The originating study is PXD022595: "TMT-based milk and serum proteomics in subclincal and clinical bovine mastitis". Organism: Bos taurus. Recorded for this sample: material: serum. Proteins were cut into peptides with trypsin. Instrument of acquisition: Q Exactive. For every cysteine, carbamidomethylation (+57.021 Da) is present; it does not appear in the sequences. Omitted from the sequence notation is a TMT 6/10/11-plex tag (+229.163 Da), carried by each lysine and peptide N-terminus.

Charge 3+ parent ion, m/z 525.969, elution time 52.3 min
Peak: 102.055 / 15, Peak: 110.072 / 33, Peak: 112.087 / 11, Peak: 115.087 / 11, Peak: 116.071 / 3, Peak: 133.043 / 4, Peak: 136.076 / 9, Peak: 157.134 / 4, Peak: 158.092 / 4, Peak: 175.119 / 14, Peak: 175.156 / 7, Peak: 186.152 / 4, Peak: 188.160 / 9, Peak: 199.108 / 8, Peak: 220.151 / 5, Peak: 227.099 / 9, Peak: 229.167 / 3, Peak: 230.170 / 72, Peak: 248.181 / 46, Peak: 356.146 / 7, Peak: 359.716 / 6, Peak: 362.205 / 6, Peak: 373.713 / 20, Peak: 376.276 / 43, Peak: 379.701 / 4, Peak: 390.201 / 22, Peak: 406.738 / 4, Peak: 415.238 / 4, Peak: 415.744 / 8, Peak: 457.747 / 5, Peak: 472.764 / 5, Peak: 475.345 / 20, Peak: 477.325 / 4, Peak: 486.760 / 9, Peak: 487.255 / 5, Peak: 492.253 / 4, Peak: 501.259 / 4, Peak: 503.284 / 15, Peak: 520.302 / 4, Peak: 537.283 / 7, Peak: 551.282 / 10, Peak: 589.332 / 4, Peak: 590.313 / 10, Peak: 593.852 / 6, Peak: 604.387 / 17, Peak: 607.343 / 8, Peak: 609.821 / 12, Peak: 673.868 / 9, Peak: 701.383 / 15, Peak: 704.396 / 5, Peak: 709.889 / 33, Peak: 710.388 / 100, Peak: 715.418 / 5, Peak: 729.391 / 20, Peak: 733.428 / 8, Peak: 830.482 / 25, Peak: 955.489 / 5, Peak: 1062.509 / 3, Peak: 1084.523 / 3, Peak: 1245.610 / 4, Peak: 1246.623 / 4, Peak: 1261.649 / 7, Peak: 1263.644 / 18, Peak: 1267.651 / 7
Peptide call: CLSRPEEVK (99%)
PTMs: only the fixed ones
Monoisotopic mass: 1574.8856 Da
Matched intensity: 45%
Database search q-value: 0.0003
Residues whose order the peaks leave open: none
Peaks accounted for:
  102.055 imm. E
  112.087 imm. R-NH3
  133.043 imm. C(cam)
  230.170 intact tag
  356.146 PEE internal
  362.205 a1
  373.713 b4^2+
  376.276 y1
  390.201 b1
  406.738 y5-H2O^2+
  415.744 y5^2+
  475.345 y2
  486.760 b6^2+
  503.284 b2
  551.282 b7^2+
  590.313 b3
  593.852 y8^2+
  604.387 y3
  715.418 y4-H2O
  729.391 b4-NH3
  733.428 y4
  830.482 y5
  955.489 b6-NH3
  1084.523 b7-NH3